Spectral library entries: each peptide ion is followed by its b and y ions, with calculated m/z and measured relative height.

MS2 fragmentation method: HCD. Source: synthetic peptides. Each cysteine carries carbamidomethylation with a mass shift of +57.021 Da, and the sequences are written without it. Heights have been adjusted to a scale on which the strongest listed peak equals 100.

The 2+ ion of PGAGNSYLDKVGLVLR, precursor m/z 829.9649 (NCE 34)
155.0815;38 (b_2)
175.1190;52 (y_1)
226.1186;37 (b_3)
283.1401;22 (b_4)
288.2030;16 (y_2)
387.2714;17 (y_3)
397.1830;24 (b_5)
484.2150;11 (b_6)
500.3555;6 (y_4)
506.8293;3 (y_9^2+)
557.3770;59 (y_5)
588.3610;8 (y_10^2+)
631.8770;4 (y_11^2+)
647.2784;6 (b_7)
656.4454;52 (y_6)
688.8984;6 (y_12^2+)
717.4092;22 (y_13^2+)
752.9277;19 (y_14^2+)
760.3624;9 (b_8)
781.4385;29 (y_15^2+)
784.5403;100 (y_7)
875.3893;22 (b_9)
899.5673;78 (y_8)
1003.4843;9 (b_10)
1012.6514;83 (y_9)
1102.5527;6 (b_11)
1175.7147;65 (y_10)
1262.7467;44 (y_11)
1272.6583;4 (b_13)
1371.7267;3 (b_14)
1376.7897;19 (y_12)
1433.8110;22 (y_13)
1484.8108;4 (b_15)
1504.8481;5 (y_14)
1561.8696;12 (y_15)

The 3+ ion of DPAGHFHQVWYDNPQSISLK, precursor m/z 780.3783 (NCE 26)
147.1128;10 (y_1)
213.0870;10 (b_2)
260.1969;7 (y_2)
284.1241;11 (b_3)
341.1456;6 (b_4)
347.2289;27 (y_3)
381.6695;3 (b_7^2+)
386.7318;27 (y_7^2+)
443.7533;6 (y_8^2+)
445.6988;100 (b_8^2+)
460.3130;6 (y_4)
478.2045;7 (b_5)
495.2330;93 (b_9^2+)
547.3450;14 (y_5)
582.7984;4 (y_10^2+)
588.2727;49 (b_10^2+)
625.2729;6 (b_6)
669.8044;41 (b_11^2+)
675.4036;6 (y_6)
675.8381;9 (y_11^2+)
727.3178;40 (b_12^2+)
762.3318;23 (b_7)
772.4564;76 (y_7)
784.3393;26 (b_13^2+)
832.8657;1 (b_14^2+)
857.9310;4 (y_14^2+)
886.4993;33 (y_8)
890.3904;17 (b_8)
896.8950;3 (b_15^2+)
940.4109;4 (b_16^2+)
989.4588;37 (b_9)
996.9530;1 (b_17^2+)
999.9947;6 (y_16^2+)
1001.5262;54 (y_9)
1028.5054;10 (y_17^2+)
1064.0239;9 (y_18^2+)
1164.5895;47 (y_10)
1175.5381;13 (b_10)
1338.6014;3 (b_11)
1350.6688;31 (y_11)
1449.7373;7 (y_12)
1453.6284;3 (b_12)
1567.6713;3 (b_13)

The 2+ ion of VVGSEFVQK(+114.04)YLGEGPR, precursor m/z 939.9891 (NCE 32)
175.1190;4 (y_1)
199.1441;17 (b_2)
256.1656;7 (b_3)
272.1717;6 (y_2)
329.1932;39 (y_3)
343.1976;4 (b_4)
458.2358;7 (y_4)
472.2402;6 (b_5)
515.2573;54 (y_5)
581.3042;3 (y_9^2+)
619.3086;15 (b_6)
628.3413;34 (y_6)
630.8384;5 (y_10^2+)
704.3726;4 (y_11^2+)
718.3770;6 (b_7)
768.8939;2 (y_12^2+)
791.4046;62 (y_7)
812.4099;4 (y_13^2+)
840.9207;9 (y_14^2+)
846.4356;4 (b_8)
890.4548;6 (y_15^2+)
1033.5425;58 (y_8)
1088.5735;4 (b_9)
1161.6011;100 (y_9)
1251.6368;2 (b_10)
1260.6696;57 (y_10)
1364.7208;2 (b_11)
1407.7379;39 (y_11)
1536.7805;13 (y_12)
1623.8125;4 (y_13)
1680.8340;19 (y_14)

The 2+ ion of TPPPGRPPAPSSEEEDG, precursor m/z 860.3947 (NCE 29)
199.1077;22 (b_2)
296.1605;8 (b_3)
606.3358;3 (b_6)
700.8439;3 (b_14^2+)
712.8181;11 (y_14^2+)
761.3444;100 (y_15^2+)
765.3652;5 (b_15^2+)
809.8708;41 (y_16^2+)
822.8787;4 (b_16^2+)
849.3109;6 (y_8)
871.4785;7 (b_9)
1114.4535;4 (y_11)
1327.5760;5 (y_13)
1424.6288;16 (y_14)
1521.6816;38 (y_15)

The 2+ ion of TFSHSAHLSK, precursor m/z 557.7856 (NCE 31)
147.1128;59 (y_1)
234.1448;98 (y_2)
249.1234;52 (b_2)
347.2289;25 (y_3)
384.6748;21 (b_7^2+)
390.2116;46 (y_7^2+)
433.7276;80 (y_8^2+)
441.2169;5 (b_8^2+)
473.2143;7 (b_4)
484.2878;11 (y_4)
484.7329;23 (b_9^2+)
507.2618;29 (y_9^2+)
555.3250;25 (y_5)
560.2463;7 (b_5)
631.2834;18 (b_6)
642.3569;73 (y_6)
768.3423;41 (b_7)
779.4158;45 (y_7)
866.4479;100 (y_8)
881.4265;21 (b_8)
968.4584;7 (b_9)

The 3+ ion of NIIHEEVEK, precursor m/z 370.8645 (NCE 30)
147.1128;37 (y_1)
228.1343;2 (b_2)
276.1554;14 (y_2)
375.2238;10 (y_3)
385.6876;100 (y_6^2+)
442.2296;50 (y_7^2+)
504.2664;7 (y_4)
633.3090;32 (y_5)
770.3679;13 (y_6)

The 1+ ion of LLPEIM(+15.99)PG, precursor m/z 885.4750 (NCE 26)
227.1754;1 (b_2)
320.1275;6 (y_3)
433.2115;11 (y_4)
453.2708;4 (b_4)
566.3548;2 (b_5)
659.3069;100 (y_6)
713.3902;12 (b_6)
772.3909;3 (y_7)

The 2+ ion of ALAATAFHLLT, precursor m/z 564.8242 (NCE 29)
120.0655;12 (y_1)
185.1284;100 (b_2)
233.1496;4 (y_2)
256.1656;56 (b_3)
327.2027;10 (b_4)
392.2110;4 (b_8^2+)
401.7265;2 (y_7^2+)
428.2504;6 (b_5)
448.7531;4 (b_9^2+)
483.2926;14 (y_4)
499.2875;1 (b_6)
630.3610;9 (y_5)
701.3981;11 (y_6)
783.4148;5 (b_8)
802.4457;26 (y_7)
873.4828;25 (y_8)
896.4988;14 (b_9)
944.5200;53 (y_9)
1009.5829;6 (b_10)